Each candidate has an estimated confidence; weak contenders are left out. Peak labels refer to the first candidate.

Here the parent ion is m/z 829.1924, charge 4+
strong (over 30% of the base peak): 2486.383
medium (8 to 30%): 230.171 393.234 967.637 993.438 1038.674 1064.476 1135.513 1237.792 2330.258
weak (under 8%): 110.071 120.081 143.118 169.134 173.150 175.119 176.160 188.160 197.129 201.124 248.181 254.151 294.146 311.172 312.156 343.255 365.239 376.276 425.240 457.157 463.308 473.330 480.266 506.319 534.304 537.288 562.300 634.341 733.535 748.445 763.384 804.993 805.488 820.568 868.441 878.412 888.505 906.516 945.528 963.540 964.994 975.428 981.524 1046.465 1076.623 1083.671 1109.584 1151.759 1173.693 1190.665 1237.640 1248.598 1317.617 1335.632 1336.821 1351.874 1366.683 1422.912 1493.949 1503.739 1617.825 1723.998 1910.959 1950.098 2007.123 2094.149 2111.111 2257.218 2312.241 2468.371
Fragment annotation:
175.119 y1+
868.441 y7+
981.524 y8+
1109.584 y9+
1237.640 y10+
1366.683 y11+
1503.739 y12+
343.255 b1+
506.319 b2+
748.445 b4+
906.516 b6+
963.540 b7+
1076.623 b8+
1190.665 b9+
1910.959 y16-NH3+
888.505 b6-H2O+
945.528 b7-H2O+
110.071 imm(H)
230.171 cleaved tag
Top hit: (tmt)-LYLEGTGINPVPVDLHEQQLSLNQHNR (90%)
Modifications: a TMT 6/10/11-plex tag on the N-terminus
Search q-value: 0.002
Protein's organism: Homo sapiens
Precursor neutral mass: 3312.740 Da
Order not shown by the fragments: L3-E4, G5-T6, P10-L15, S21-N26

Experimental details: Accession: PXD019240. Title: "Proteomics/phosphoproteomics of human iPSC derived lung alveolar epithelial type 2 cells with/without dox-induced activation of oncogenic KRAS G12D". Species: Homo sapiens. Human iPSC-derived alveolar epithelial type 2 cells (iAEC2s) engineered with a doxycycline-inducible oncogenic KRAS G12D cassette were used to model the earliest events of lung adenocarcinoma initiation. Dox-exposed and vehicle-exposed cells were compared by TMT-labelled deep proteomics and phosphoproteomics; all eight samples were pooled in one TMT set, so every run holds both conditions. Conditions of this sample: strain: iPSC line with NKX2-1 GFP and SFTPC tdTomato reporters; material: iPSC-derived alveolar epithelial type 2 cells; genotype: doxycycline-inducible KRAS G12D in AAVS1; extract: whole proteome; tmt mix: doxycycline vs vehicle. The protease used was trypsin. The instrument was Q Exactive HF-X. Note that fragments of known charge are reported as if singly charged.